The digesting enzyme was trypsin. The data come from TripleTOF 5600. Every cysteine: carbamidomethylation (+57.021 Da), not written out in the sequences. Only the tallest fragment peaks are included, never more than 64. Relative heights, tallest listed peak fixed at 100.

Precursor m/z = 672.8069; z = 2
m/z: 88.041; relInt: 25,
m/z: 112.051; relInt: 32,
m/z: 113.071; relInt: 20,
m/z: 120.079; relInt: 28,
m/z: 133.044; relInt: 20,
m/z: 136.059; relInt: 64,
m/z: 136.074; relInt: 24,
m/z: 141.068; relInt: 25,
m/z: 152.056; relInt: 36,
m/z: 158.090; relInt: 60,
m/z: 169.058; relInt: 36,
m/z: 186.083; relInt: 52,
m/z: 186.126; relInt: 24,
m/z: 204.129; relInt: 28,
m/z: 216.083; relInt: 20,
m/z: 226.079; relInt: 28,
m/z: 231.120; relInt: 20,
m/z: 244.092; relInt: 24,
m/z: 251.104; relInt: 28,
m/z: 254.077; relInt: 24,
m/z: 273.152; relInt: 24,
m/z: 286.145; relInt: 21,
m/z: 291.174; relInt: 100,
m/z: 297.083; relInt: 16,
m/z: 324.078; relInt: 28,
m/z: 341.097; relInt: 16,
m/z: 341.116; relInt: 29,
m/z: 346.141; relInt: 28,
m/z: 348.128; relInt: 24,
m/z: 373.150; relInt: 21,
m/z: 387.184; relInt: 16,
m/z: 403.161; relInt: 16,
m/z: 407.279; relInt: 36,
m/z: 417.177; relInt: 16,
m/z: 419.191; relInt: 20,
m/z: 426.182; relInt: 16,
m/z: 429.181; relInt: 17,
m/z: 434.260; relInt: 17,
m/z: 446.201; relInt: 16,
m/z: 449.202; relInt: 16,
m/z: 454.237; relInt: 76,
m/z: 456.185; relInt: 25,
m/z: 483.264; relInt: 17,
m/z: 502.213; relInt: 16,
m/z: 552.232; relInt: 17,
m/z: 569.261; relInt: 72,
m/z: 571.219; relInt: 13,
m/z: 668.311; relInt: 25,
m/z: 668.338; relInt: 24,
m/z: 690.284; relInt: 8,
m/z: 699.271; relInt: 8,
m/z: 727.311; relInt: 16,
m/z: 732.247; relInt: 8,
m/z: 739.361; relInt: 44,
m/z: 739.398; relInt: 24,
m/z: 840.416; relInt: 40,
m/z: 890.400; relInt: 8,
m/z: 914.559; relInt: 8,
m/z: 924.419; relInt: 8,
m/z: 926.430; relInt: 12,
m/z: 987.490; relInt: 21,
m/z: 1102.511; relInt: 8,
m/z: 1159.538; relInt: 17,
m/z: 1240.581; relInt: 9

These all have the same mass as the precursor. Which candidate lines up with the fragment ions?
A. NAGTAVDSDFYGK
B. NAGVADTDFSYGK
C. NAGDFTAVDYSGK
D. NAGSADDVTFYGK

Best fit: C
In terms of matched b and y ions, the counts are 2 for A, 4 for B, 8 for C and 2 for D.

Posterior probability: 0.99
Assigned peaks:
y3	291.174
y4	454.237
y5	569.261
y6	668.338
y7	739.361
y8	840.416
y9	987.490
y10	1102.511
y11	1159.538
y2-H2O	186.126
y3-H2O	273.152
y5-NH3	552.232
b2-NH3	169.058
b3-NH3	226.079
b4-NH3	341.116
a2	158.090
immonium D	88.041
immonium F	120.079
immonium Y	136.074